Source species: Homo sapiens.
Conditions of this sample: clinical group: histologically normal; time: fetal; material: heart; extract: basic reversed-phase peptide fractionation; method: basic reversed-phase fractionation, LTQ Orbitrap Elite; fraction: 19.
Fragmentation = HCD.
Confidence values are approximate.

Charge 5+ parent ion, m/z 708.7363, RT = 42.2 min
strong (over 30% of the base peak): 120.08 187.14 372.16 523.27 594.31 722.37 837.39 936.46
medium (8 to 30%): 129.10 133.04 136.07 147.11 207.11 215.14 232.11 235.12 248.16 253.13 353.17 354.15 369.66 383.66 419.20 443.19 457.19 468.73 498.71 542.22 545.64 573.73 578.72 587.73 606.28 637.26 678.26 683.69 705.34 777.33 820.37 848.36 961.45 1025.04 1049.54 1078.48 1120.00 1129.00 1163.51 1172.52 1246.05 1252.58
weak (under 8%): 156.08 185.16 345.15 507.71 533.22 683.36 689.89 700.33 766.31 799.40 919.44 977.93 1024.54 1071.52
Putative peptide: AYHPHC(cam)FTC(cam)VVC(cam)ARPLEGTSFIVDQANRPH, 0.99
Modified residues: carbamidomethylation on C6, carbamidomethylation on C9 and carbamidomethylation on C12
Matched intensity: 69%
Source protein: Zyxin (ZYX, Q15942)
Protein positions: 462-491
Species: Homo sapiens
Precursor neutral mass: 3538.645 Da
Residues the ladder does not order: A1-H3, P4-H5, V11-G18, N27-R28
Matched peaks:
| m/z | ion |
|---|---|
| 120.08 | Imm-F |
| 837.39 | y7 |
| 936.46 | y8 |
| 594.31 | y5 |
| 722.37 | y6 |
| 372.16 | b3 |
| 523.27 | y4 |
| 235.12 | y2-18 |
| 207.11 | a2 |
| 1163.51 | b20-18^2+ |
| 136.07 | Imm-Y |
| 587.73 | b9^2+ |
| 253.13 | y2 |
| 1172.52 | b20^2+ |
| 637.26 | b10^2+ |
| 383.66 | b6^2+ |
| 1049.54 | y9 |
| 419.20 | y7^2+ |
| 820.37 | y7-17 |
| 468.73 | y8^2+ |
| 498.71 | b8-18^2+ |
| 353.17 | y6-17^2+ |
| 606.28 | b5 |
| 133.04 | Imm-C(cam) |
| 354.15 | b3-18 |
| 578.72 | b9-18^2+ |
| 1246.05 | b21^2+ |
| 1129.00 | b19^2+ |
| 457.19 | b7^2+ |
| 1120.00 | b19-18^2+ |
| 1078.48 | b18^2+ |
| 766.31 | b6 |
| 919.44 | y8-17 |
| 156.08 | y1 |
| 507.71 | b8^2+ |